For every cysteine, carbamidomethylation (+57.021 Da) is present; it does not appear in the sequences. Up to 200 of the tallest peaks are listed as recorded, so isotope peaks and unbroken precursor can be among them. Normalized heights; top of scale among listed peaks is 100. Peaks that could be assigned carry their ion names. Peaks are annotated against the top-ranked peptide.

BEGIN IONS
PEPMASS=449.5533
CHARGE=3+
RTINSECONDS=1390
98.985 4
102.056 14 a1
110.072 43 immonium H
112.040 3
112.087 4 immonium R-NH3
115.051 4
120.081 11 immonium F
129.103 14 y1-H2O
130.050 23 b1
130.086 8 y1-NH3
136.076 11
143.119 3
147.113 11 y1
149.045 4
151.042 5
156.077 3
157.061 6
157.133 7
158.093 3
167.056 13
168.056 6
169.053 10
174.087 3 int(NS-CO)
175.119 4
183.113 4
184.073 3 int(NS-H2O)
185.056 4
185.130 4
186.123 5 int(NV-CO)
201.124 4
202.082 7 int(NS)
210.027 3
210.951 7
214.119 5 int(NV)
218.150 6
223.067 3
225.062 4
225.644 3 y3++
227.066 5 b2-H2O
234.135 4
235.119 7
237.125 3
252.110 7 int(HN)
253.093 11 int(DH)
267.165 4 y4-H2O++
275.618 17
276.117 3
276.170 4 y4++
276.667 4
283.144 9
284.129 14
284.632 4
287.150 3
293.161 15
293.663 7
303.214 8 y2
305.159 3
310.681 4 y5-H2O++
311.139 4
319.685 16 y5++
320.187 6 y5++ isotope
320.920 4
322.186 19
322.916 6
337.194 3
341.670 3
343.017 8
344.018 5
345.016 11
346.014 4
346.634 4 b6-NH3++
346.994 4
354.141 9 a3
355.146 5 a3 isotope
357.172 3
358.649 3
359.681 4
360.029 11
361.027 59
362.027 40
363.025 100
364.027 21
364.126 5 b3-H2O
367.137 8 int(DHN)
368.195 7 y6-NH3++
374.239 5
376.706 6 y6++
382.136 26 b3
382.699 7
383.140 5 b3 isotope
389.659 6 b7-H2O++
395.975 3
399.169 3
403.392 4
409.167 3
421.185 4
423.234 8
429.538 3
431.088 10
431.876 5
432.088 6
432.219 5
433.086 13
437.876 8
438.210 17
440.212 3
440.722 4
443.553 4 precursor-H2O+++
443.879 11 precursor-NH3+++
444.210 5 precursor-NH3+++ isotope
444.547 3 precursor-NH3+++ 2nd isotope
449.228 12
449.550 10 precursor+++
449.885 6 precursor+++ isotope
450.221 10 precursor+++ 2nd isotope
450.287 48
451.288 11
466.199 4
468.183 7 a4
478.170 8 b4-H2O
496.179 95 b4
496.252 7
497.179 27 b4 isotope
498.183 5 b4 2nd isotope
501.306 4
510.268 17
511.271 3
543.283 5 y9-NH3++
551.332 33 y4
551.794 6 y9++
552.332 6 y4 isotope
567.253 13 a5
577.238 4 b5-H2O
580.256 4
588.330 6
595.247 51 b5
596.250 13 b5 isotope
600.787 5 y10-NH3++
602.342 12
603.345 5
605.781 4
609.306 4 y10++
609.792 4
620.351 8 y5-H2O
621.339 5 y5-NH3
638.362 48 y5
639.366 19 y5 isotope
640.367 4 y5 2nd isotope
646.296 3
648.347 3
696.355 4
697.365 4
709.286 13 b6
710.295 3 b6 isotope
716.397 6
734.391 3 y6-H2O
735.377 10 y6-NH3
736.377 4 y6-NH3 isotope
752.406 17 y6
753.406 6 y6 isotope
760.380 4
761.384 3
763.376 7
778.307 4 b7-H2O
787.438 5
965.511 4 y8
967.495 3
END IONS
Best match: [+42.0106]-SDHNVNSTFRK, probability 0.99
Modifications: acetylation on the N-terminus
Error: +0.4 ppm
Bonds covered: 10 of 10
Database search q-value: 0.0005
Taxon: Saccharomyces cerevisiae
Observed mass: 1345.638 Da

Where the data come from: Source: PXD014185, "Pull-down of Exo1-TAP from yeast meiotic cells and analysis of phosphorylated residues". Species: Saccharomyces cerevisiae. Sample details: strain: VBD2070; material: meiotic cells; genotype: ndt80 deletion, Exo1-TAP, inducible CDC5; treatment: CDC5 induction; time: 8 h 15 min in meiosis (1 h 15 min after CDC5 induction); medium: sporulation medium; extract: Exo1-TAP pull-down, excised gel band. Digested with trypsin. Spectra were acquired by HCD fragmentation; the instrument was Q Exactive HF-X.